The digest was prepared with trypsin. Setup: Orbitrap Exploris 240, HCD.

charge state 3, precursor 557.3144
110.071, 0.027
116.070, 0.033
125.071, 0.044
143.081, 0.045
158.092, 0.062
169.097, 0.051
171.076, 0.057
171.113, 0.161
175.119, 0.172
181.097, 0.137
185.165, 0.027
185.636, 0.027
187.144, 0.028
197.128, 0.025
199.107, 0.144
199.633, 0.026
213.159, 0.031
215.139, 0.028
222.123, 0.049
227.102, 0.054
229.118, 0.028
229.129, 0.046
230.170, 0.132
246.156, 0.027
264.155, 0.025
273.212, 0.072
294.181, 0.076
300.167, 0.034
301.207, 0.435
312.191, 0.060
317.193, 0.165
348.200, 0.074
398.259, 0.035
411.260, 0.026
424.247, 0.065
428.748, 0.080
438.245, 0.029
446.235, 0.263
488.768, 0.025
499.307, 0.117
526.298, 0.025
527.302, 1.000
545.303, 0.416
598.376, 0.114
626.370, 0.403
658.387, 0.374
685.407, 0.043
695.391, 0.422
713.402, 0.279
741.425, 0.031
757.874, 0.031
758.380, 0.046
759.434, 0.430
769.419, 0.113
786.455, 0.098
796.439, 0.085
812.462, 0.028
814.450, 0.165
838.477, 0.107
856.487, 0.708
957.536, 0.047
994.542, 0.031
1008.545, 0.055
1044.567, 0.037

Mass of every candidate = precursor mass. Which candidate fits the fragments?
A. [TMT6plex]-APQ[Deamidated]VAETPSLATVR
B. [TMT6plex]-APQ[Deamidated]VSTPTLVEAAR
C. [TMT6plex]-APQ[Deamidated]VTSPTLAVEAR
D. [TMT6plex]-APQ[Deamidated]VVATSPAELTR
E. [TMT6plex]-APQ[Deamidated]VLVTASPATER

Option B, [TMT6plex]-APQ[Deamidated]VSTPTLVEAAR. In terms of matched b and y ions, the counts are 6 for A, 17 for B, 13 for C, 6 for D and 6 for E.

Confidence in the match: 99%
Annotation: 143.081 = int(AA); 158.092 = y1-NH3+; 171.113 = int(TP-CO); 175.119 = y1+; 181.097 = int(TP-H2O); 185.165 = int(LV-CO); 187.144 = int(TL-CO); 197.128 = int(TL-H2O); 199.107 = int(TP); 213.159 = int(LV); 215.139 = int(TL); 227.102 = int(PQ[Deamidated]); 229.118 = int(Q[Deamidated]V); 229.129 = y2-NH3+; 230.170 = intact tag; 246.156 = y2+; 273.212 = a1+; 294.181 = int(PTL-H2O); 300.167 = y3-NH3+; 301.207 = b1+; 312.191 = int(PTL); 317.193 = y3+; 398.259 = b2+; 411.260 = int(PTLV); 428.748 = y8++; 446.235 = y4+; 499.307 = a3+; 527.302 = b3+; 545.303 = y5+; 598.376 = a4+; 626.370 = b4+; 658.387 = y6+; 685.407 = a5+; 695.391 = b5-H2O+; 713.402 = b5+; 741.425 = y7-H2O+; 759.434 = y7+; 786.455 = a6+; 796.439 = b6-H2O+; 814.450 = b6+; 838.477 = y8-H2O+; 856.487 = y8+; 957.536 = y9+; 994.542 = b8-H2O+; 1044.567 = y10+